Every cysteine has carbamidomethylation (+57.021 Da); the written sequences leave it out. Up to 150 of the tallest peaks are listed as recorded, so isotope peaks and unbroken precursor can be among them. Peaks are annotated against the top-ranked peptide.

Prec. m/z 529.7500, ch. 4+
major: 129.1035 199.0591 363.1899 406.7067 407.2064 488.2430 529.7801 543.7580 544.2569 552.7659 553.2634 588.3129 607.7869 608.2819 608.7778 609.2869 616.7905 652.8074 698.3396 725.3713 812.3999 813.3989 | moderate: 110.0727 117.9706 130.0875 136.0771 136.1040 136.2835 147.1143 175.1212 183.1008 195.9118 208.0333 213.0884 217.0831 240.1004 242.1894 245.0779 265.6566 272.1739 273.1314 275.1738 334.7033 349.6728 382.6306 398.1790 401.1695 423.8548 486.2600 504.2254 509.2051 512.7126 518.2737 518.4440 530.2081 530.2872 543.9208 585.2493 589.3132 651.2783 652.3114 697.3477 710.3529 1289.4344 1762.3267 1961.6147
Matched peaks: y1 at 147.11 | y2 at 275.17 | y5 at 588.31 | y6 at 725.37 | y6²⁺ at 363.19 | y7 at 812.40 | y7²⁺ at 406.71 | y8²⁺ at 488.24 | y9²⁺ at 552.77 | y10²⁺ at 616.79 | y11²⁺ at 652.31 | b2 at 242.19 | b4 at 486.26 | b6 at 698.34 | b6²⁺ at 349.67 | y1-H2O at 129.10 | y1-NH3 at 130.09 | y9-H2O²⁺ at 543.76 | y9-NH3²⁺ at 544.26 | y10-H2O²⁺ at 607.79 | y10-NH3²⁺ at 608.28 | b7-H2O²⁺ at 398.18 | internal PD at 213.09 | internal DE-CO at 217.08 | internal DE at 245.08 | immonium H at 110.07 | immonium Y at 136.08 | y7²⁺ isotope at 407.21 | y9²⁺ isotope at 553.26 | y5 isotope at 589.31 | y10-NH3²⁺ isotope at 608.78 | y7 isotope at 813.40
Proposed peptides: {"IKDEPDN[+0.9840]AQEYSHGQQQK": 0.65, "IKDEPDNAQEYSHGQQQK at M+1": 0.30}
The 1 Da shift has two readings: isotope or deamidation.
Precursor neutral mass: 2114.971 Da

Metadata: Derived from Homo sapiens. Proteolysis was carried out with trypsin. Dissociation method: HCD.